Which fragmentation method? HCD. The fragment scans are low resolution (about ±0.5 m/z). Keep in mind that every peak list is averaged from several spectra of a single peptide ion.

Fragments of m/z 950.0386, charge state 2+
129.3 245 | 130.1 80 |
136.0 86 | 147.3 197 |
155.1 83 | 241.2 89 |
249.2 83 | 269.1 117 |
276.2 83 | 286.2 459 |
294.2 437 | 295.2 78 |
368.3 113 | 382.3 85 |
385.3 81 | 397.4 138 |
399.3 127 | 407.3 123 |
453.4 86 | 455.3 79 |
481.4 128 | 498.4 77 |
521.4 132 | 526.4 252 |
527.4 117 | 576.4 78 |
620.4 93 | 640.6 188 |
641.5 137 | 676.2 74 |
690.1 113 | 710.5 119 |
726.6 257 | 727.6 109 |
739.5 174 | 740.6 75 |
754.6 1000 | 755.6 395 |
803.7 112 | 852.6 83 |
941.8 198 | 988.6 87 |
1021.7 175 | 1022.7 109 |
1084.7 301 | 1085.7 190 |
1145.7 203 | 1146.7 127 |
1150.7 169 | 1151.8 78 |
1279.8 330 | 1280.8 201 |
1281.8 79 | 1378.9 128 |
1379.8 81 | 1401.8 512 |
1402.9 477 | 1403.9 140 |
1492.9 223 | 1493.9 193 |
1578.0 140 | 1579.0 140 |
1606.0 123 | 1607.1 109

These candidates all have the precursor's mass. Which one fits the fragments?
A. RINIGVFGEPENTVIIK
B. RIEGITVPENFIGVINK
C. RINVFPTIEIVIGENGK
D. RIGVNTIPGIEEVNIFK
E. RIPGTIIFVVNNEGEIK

The answer is D.

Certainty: confident
Peak annotations: 129.3 (a1 or y1-H2O), 147.3 (y1), 276.2 (y2-H2O), 294.2 (y2), 407.3 (y3), 521.4 (y4), 620.4 (y5), 640.6 (b12++), 641.5 (b6), 690.1 (b13++), 726.6 (a7), 754.6 (b7), 755.6 (b7 M+1), 803.7 (b15++), 1021.7 (b10), 1022.7 (b10 M+1), 1145.7 (y10), 1146.7 (y10 M+1), 1150.7 (b11), 1151.8 (b11 M+1), 1279.8 (b12), 1280.8 (b12 M+1), 1378.9 (b13), 1379.8 (b13 M+1), 1492.9 (b14), 1493.9 (b14 M+1), 1578.0 (a15), 1606.0 (b15), 1607.1 (b15 M+1)